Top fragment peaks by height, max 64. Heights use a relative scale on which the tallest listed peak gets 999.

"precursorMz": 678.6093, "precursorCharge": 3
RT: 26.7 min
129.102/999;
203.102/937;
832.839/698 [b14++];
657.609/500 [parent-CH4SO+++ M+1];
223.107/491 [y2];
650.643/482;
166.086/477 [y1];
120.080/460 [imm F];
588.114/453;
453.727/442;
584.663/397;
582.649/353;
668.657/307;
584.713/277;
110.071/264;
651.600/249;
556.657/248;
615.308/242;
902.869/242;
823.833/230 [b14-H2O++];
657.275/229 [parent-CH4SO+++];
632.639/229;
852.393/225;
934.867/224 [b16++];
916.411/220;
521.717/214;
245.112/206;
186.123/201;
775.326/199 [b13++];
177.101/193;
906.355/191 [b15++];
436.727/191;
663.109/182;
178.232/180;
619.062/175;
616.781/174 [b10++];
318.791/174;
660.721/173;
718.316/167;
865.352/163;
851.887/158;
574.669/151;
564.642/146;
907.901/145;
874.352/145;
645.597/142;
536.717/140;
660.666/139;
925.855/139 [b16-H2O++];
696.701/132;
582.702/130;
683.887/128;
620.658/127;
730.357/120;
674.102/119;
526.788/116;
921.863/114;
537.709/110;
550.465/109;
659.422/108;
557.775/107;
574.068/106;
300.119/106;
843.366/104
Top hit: KDEKKEESEESDDDM[Oxidation]GF [good, 90%]
Modified residues: oxidation on M15
Chemical formula: C81H124N20O39S
Monoisotopic mass: 2032.8055 Da
Precursor error: +0.3 ppm
Matched intensity: 26%
Bonds covered: 5 of 16
Protein: Large ribosomal subunit protein P2 (RPLP2, P05387)
Location: 95-111
Protein's organism: Homo sapiens

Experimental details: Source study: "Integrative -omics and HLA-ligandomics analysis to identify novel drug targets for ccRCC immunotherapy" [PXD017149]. Derived from Homo sapiens. Sample conditions: material: tumor tissue; clinical group: clear cell renal cell carcinoma; extract: HLA class II peptides (Tü39 and L243 immunoprecipitation). Measurement was carried out with no protease digestion. Instrument: LTQ Orbitrap (fragmentation by HCD).